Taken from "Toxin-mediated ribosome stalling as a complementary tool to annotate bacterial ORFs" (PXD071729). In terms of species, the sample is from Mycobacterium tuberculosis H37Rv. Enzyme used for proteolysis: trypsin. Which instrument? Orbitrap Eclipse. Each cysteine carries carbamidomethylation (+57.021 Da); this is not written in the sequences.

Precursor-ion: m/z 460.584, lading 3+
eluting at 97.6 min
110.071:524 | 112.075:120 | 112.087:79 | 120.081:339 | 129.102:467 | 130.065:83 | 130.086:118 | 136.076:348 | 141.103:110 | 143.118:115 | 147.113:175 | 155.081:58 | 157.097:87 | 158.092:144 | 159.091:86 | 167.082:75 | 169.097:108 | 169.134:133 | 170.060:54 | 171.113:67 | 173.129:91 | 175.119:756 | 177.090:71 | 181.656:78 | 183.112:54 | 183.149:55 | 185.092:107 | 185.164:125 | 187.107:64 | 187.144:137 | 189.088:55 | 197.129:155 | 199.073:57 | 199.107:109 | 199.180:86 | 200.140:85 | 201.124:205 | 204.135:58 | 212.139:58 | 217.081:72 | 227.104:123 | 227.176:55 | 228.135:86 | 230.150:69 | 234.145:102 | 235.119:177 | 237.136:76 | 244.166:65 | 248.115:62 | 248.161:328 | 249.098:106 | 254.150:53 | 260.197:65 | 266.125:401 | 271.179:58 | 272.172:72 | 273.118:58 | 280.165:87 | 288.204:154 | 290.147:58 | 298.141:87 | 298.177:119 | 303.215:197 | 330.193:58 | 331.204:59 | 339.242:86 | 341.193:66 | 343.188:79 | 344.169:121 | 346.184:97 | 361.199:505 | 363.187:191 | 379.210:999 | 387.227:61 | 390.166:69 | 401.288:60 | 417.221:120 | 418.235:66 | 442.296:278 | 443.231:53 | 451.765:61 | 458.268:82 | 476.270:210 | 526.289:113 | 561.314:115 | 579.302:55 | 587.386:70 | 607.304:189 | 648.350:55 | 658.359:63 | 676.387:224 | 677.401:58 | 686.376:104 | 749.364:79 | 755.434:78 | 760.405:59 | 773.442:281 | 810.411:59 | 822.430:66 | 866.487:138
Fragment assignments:
Imm-H 110.071
y_1-H2O 129.102
y_1-NH3 130.086
y_1 147.113
y_2-H2O 230.150
b_2-H2O 248.115
y_2 248.161
b_2-NH3 249.098
b_2 266.125
internal PSI-H2O 280.165
internal PSI 298.177
b_6-NH3²⁺ 344.169
b_3-H2O 361.199
y_3 363.187
b_3 379.210
y_7²⁺ 387.227
y_4-H2O 458.268
internal PSILD 526.289
b_5 607.304
y_6 676.387
y_7-H2O 755.434
y_7 773.442
Matches:
1. HQLPMPSILDTK (99%)
Intensity explained: 39% | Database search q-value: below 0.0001 | Species: Mycobacterium tuberculosis | Stretches of unproven order: H1-Q2, P4-M5, S7-L9